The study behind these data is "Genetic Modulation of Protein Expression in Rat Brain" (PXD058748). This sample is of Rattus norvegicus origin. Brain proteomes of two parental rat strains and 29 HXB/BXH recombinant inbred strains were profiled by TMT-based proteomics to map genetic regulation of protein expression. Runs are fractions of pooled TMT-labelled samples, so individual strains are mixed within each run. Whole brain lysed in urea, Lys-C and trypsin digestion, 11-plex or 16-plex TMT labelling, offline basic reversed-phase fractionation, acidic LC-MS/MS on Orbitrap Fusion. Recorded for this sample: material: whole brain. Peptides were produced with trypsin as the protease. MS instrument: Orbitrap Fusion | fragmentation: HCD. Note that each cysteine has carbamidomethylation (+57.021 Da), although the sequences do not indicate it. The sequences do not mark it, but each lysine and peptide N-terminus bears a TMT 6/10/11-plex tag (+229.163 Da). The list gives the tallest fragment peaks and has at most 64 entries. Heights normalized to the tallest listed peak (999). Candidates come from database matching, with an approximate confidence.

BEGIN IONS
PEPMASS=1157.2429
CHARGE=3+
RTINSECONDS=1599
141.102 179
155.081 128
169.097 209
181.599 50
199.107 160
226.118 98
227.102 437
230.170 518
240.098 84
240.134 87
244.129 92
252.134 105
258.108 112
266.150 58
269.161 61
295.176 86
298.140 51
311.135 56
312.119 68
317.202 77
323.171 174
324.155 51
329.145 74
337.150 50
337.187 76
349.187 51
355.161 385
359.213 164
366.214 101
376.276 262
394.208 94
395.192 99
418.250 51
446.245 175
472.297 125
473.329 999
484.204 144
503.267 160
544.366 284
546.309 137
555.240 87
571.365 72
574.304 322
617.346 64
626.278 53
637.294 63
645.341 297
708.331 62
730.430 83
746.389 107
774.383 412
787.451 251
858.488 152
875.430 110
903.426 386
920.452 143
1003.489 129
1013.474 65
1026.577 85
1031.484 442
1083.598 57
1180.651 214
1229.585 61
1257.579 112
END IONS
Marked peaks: 376.276 y1 +K, 473.329 y2 +P, 544.366 y3 +A, 730.430 y5 +GE, 787.451 y6 +G, 858.488 y7 +A, 1026.577 y9 +PA, 1083.598 y10 +G, 1180.651 y11 +P, 317.202 b1 +S, 446.245 b2 +E, 503.267 b3 +G, 574.304 b4 +A, 645.341 b5 +A, 774.383 b6 +E, 903.426 b7 +E, 1031.484 b8 +Q, 1257.579 b10 +PE, 617.346 y12-H2O^2, 1013.474 b8-H2O, 418.250 a2, 546.309 a4, 746.389 a6, 875.430 a7, 1003.489 a8, 1229.585 a10, 141.102 int(PA-CO), 155.081 int(PG), 169.097 int(PA), 199.107 int(PE-CO), 226.118 int(QP), 227.102 int(PE), 240.098 int(EQ-H2O), 240.134 int(APA), 252.134 int(PGP), 258.108 int(EQ), 266.150 int(PAP), 298.140 int(EPA), 311.135 int(QEA-H2O), 323.171 int(APGP), 324.155 int(PEP), 329.145 int(QEA), 337.150 int(EQP-H2O), 337.187 int(PAPA), 355.161 int(EQP), 394.208 int(PGPAA), 395.192 int(PEPA), 484.204 int(EEQP), 555.240 int(PEQEA), 626.278 int(PEQEAA), 230.170 tag ion
Best match: SEGAAEEQPEPAPAPEQEAAAPGPAAGGEAPK
Probability correct: 99%
Alternative assignments: n/a
PTMs: only the fixed ones
Molecular formula: C143[13C]8H235N37[15N]2O54
Calculated monoisotopic mass: 3468.7051 Da
Error: +0.5 ppm
Matched intensity: 89%
Bond coverage: 18 of 31
Source protein: Brain acid soluble protein 1 (Basp1, Q05175)
Precursor neutral mass: 3468.707 Da
Order taken from the database: P9-E10, P11-A21, P24-A25, G28-E29